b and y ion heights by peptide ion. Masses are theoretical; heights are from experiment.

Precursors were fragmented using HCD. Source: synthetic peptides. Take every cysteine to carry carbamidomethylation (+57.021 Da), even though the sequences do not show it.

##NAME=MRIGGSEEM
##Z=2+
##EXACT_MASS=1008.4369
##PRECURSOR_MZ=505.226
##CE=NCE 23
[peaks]
150.058(76.0) [y1]
279.101(14.0) [y2]
288.149(11.0) [b2]
366.179(8.0) [b7^2]
401.233(4.0) [b3]
430.700(33.0) [b8^2]
458.254(4.0) [b4]
515.276(7.0) [b5]
602.308(13.0) [b6]
609.218(2.0) [y6]
722.303(6.0) [y7]
731.350(70.0) [b7]
860.393(100.0) [b8]
878.404(3.0) [y8]

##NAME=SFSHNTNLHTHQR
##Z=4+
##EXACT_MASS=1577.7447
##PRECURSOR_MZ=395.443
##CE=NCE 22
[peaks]
235.108(7.0) [b2]
271.146(2.0) [y4^2]
303.178(1.0) [y2]
339.675(2.0) [y5^2]
396.217(3.0) [y6^2]
419.878(12.0) [y10^3]
440.236(2.0) [y3]
448.889(100.0) [y11^3]
453.239(4.0) [y7^2]
497.911(34.0) [y12^3]
503.762(3.0) [y8^2]
541.284(5.0) [y4]
560.784(10.0) [y9^2]

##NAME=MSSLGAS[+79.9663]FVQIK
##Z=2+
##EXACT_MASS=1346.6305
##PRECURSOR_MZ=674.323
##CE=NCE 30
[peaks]
147.113(35.0) [y1]
219.080(35.0) [b2]
260.197(23.0) [y2]
306.112(28.0) [b3]
388.255(21.0) [y3]
487.324(9.0) [y4]
521.770(15.0) [y9^2]
565.286(21.0) [y10^2]
634.392(14.0) [y5]
801.391(24.0) [y6]
872.428(12.0) [y7]
929.449(100.0) [y8]
1042.533(24.0) [y9]
1129.565(25.0) [y10]
1216.597(16.0) [y11]